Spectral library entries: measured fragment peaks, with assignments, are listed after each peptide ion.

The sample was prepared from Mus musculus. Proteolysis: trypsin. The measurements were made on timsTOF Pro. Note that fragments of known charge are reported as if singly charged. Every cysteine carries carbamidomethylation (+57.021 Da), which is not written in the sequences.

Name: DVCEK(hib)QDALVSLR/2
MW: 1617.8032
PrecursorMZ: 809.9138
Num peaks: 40
284.126 30
288.204 26 y2
375.131 79 b3
375.236 281 y3
474.304 186 y4
504.180 114 b4
504.212 33 int(CEK(hib))
558.827 21
587.388 137 y5
617.317 25
632.277 22
658.424 129 y6
700.301 42 b5-H2O
718.308 179 b5
732.386 19
735.335 33
757.389 25
757.905 26
773.452 238 y7
802.400 94
802.916 30
811.877 22
846.370 71 b6
884.491 28 y8-NH3
889.438 36
901.509 479 y8
944.373 18 b7-NH3
961.395 55 b7
988.514 25
1023.464 20
1032.438 30 b8
1115.641 172 y9
1145.517 137 b9
1244.581 99 b10
1244.687 135 y10
1386.707 102 y11-H2O
1404.715 735 y11
1601.800 138
1616.755 164
1618.817 999 parent
Confidence: highly likely